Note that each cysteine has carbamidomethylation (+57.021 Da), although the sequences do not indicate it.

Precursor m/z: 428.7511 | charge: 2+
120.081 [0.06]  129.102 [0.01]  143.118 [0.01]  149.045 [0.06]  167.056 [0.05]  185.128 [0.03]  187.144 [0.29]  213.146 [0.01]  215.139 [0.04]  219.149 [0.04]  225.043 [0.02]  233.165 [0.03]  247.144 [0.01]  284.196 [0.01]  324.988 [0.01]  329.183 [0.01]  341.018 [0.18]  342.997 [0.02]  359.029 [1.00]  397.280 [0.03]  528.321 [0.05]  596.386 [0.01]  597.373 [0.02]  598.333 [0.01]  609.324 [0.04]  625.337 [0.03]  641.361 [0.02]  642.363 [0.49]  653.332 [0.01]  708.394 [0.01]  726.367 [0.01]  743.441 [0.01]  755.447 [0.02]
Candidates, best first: {"TINMLVR(+10.01)": "99%"}
PTMs: a heavy SILAC label on R7 | Calculated monoisotopic mass: 855.4876 Da | Precursor error: +0.1 ppm | Intensity explained: 37% | Backbone bonds with an ion: 6 of 6 | From protein: Lanosterol synthase (LSS, P48449) | Protein positions: 341-347 | Precursor neutral mass: 855.488 Da | Stretches of unproven order: none
Fragment annotation:
m/z 185.128: y1
m/z 187.144: a2
m/z 215.139: b2
m/z 284.196: y2
m/z 329.183: b3
m/z 397.280: y3
m/z 528.321: y4
m/z 625.337: y5-17
m/z 642.363: y5
m/z 755.447: y6

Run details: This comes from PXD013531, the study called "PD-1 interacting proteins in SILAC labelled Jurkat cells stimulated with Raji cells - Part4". The biological material was derived from Homo sapiens. The study identifies proteins that interact with PD-1 in Jurkat T cells expressing Twin-Strep-tagged PD-1 after contact with SILAC heavy-labelled Raji B cells, expressing or lacking PD-L1, that present the superantigen SEE. Cells were analysed before stimulation and after 2 min of stimulation, in three independent replicates. Jurkat-PD-1-OST cells mixed with SILAC heavy (Lys8/Arg10) Raji cells plus SEE, lysed in n-dodecyl-β-maltoside, Strep-Tactin affinity purification, trypsin digestion; Orbitrap Fusion Lumos HCD data-dependent acquisition. Sample conditions: strain: Jurkat T cells with heavy-labelled Raji B cells; material: PD-1-OST affinity-purified complexes from cell lysate; extract: Strep-Tactin affinity purification. Proteolytic enzyme: trypsin. Instrument = Orbitrap Fusion Lumos. Fragments with a clear isotope pattern were recalculated as singly charged ions.